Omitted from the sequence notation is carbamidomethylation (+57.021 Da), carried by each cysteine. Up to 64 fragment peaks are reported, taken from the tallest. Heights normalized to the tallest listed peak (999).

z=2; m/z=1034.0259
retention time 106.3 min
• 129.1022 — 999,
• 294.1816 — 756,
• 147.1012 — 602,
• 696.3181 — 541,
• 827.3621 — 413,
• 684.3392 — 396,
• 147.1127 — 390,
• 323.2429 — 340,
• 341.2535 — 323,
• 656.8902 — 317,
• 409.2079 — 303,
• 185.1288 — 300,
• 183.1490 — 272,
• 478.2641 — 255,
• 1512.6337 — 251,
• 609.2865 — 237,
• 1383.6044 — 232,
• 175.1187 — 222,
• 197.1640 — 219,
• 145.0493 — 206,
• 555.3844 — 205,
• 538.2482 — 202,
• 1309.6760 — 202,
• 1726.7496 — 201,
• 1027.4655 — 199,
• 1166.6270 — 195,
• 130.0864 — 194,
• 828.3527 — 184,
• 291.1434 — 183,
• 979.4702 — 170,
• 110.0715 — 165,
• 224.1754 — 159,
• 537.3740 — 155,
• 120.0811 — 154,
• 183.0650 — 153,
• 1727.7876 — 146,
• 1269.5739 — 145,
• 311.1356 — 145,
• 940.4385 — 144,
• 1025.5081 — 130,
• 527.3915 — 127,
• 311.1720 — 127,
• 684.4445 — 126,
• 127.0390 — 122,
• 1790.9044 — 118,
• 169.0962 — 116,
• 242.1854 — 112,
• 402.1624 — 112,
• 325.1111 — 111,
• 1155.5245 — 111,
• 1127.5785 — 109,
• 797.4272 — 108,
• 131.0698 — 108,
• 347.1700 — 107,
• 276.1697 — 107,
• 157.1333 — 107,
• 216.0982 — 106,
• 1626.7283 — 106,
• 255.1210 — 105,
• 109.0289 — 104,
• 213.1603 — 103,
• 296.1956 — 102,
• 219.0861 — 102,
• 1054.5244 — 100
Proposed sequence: KLVTLENNQSLMSAEDFK (high)
PTMs: none
Elemental formula: C89H147N23O31S
Calculated monoisotopic mass: 2066.0354 Da
Error: +0.9 ppm
Bonds covered: 15 of 17
Protein's organism: Chlamydomonas reinhardtii
Order not shown by the fragments: K1-L2, T4-L5
Fragment ions:
m/z 120.0811: immonium F
m/z 129.1022: y1-18
m/z 130.0864: y1-17
m/z 147.1127: y1
m/z 213.1603: int LV
m/z 216.0982: int QS
m/z 224.1754: b2-18
m/z 242.1854: b2
m/z 276.1697: y2-18
m/z 294.1816: y2
m/z 323.2429: b3-18
m/z 341.2535: b3
m/z 409.2079: y3
m/z 527.3915: a5
m/z 537.3740: b5-18
m/z 538.2482: y4
m/z 555.3844: b5
m/z 609.2865: y5
m/z 696.3181: y6
m/z 827.3621: y7
m/z 940.4385: y8
m/z 1025.5081: p-17^2
m/z 1027.4655: y9
m/z 1155.5245: y10
m/z 1269.5739: y11
m/z 1383.6044: y12
m/z 1512.6337: y13

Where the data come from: The specimen is from Chlamydomonas reinhardtii. Experimental condition: strain: 21gr (CC-1690, mt+); genotype: wild type; material: cilia. enzyme=trypsin. Fragmentation by HCD; spectra measured on Q Exactive HF.